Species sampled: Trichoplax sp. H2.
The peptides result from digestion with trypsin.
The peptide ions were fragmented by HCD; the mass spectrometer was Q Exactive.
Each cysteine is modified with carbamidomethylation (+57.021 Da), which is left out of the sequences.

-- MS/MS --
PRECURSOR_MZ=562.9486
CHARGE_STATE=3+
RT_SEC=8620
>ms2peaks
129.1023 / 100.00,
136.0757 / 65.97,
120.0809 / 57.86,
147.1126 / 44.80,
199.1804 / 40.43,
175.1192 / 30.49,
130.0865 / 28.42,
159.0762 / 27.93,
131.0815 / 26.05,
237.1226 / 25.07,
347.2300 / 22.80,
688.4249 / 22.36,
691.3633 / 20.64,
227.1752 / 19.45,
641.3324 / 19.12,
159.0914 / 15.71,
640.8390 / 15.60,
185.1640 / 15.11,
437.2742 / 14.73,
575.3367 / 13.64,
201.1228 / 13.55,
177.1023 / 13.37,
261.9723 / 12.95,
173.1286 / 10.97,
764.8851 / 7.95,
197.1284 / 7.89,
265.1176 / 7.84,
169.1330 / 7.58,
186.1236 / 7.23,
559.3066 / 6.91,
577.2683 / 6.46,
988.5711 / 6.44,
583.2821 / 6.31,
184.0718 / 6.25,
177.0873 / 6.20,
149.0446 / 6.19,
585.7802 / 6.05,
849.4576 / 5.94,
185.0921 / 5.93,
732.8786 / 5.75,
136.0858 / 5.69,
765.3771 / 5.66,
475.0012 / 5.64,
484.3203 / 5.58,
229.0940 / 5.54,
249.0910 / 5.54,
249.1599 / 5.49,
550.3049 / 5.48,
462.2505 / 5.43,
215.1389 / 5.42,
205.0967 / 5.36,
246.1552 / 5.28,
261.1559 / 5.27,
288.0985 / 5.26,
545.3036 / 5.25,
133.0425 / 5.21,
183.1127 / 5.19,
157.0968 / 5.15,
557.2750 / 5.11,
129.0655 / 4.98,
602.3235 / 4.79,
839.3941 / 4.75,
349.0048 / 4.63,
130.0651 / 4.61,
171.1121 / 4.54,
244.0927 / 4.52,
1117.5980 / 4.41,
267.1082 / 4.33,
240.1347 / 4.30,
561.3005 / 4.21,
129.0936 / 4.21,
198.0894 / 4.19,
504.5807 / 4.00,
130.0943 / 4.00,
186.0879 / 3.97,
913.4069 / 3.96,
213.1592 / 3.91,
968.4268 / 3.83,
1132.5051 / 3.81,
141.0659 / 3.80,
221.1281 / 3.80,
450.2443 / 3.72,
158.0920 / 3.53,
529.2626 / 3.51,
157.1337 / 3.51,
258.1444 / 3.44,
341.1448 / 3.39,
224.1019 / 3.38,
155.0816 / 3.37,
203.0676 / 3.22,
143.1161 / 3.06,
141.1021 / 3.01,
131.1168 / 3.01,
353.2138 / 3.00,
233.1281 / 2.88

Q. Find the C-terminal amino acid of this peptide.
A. Lysine, K.

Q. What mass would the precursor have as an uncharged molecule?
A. Subtract 1.00728 from the m/z and multiply the result by 3: 1685.824 Da.

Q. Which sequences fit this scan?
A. GTM[+15.9949]TYEDGKLLDSIK (secure)

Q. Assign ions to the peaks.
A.
ion	m/z
y1-H2O+	129.1023
Y immonium	136.0757
y1+	147.1126
y1-NH3+	130.0865
b2+	159.0762
a2+	131.0815
y3+	347.2300
y6+	688.4249
y12++	691.3633
y11++	640.8390
y8++	437.2742
y5+	575.3367
y13++	764.8851
y10++	559.3066
y9+	988.5711
y13-CH4SO++	732.8786
y10-H2O++	550.3049
y4+	462.2505
b3-H2O+	288.0985
p-NH3+++	557.2750
y10+	1117.5980
b2-H2O+	141.0659

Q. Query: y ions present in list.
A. y1, y3, y4, y5, y6, y8, y9, y10, y11, y12 and y13.

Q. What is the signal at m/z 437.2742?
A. The m/z 437.2742 peak is y8++, meaning the last 8 residues (GKLLDSIK), charge 2+.

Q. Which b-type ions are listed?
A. b2.